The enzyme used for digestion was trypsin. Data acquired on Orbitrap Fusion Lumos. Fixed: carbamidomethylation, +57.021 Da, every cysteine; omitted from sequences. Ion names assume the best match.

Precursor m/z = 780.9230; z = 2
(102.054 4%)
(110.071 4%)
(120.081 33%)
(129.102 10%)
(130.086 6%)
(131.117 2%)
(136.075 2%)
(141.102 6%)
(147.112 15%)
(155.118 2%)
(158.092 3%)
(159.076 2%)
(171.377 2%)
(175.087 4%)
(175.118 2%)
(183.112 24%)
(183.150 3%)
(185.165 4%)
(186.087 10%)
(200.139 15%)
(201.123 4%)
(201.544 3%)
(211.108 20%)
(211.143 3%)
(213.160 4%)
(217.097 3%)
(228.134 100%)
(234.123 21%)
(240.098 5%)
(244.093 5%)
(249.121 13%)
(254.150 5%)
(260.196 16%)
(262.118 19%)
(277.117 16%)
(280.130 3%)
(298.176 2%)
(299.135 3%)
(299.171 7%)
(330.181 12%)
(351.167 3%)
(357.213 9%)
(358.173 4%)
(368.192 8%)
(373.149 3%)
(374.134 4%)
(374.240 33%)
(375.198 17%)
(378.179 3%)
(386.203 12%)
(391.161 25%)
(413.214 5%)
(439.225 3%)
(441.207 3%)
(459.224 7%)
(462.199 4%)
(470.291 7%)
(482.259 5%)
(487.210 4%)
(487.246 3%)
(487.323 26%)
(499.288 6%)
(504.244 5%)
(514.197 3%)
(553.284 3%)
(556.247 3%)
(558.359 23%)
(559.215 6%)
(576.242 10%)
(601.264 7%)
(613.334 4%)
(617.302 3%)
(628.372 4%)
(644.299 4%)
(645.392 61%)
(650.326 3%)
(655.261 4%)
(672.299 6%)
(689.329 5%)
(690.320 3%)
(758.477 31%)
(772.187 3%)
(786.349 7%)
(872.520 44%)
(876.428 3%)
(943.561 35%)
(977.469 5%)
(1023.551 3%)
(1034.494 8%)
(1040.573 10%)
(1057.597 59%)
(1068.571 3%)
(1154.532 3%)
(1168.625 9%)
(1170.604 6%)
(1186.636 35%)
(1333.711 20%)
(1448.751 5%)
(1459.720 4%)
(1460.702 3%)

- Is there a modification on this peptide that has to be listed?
  No.

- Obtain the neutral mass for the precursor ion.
  The m/z less the proton mass (1.00728), all multiplied by 2, is 1559.831 Da.

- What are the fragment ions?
  147.112 = y1 +K; 260.196 = y2 +L; 374.240 = y3 +N; 487.323 = y4 +L; 558.359 = y5 +A; 645.392 = y6 +S; 758.477 = y7 +L; 872.520 = y8 +N; 943.561 = y9 +A; 1057.597 = y10 +N; 1186.636 = y11 +E; 1333.711 = y12 +F; 228.134 = b2 +IN; 375.198 = b3 +F; 504.244 = b4 +E; 689.329 = b6 +NA; 129.102 = y1-H2O; 130.086 = y1-NH3; 357.213 = y3-NH3; 470.291 = y4-NH3; 628.372 = y6-NH3; 1040.573 = y10-NH3; 1168.625 = y11-H2O; 211.108 = b2-NH3; 358.173 = b3-NH3; 601.264 = b5-NH3; 672.299 = b6-NH3; 200.139 = a2; 158.092 = NA-CO internal; 159.076 = SA internal; 183.112 = LS-H2O internal; 186.087 = NA internal; 201.123 = LS internal; 234.123 = NF-CO internal; 244.093 = EN internal; 249.121 = FE-CO internal; 262.118 = NF internal; 277.117 = FE internal; 299.171 = ANL internal; 373.149 = NFE-H2O internal; 386.203 = ANLS internal; 391.161 = NFE internal; 413.214 = NANL internal; 462.199 = FENA internal; 102.054 = Imm-E; 120.081 = Imm-F

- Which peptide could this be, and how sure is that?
  INFENANLSALNLK
Confidence: 99%

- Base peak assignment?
  m/z 228.134 corresponds to b2, i.e. the first 2 residues (IN), charge 1+.

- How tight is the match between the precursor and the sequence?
  +0.4 ppm, based on a calculated m/z of 780.9227.

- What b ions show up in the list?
  b2, b3, b4 and b6.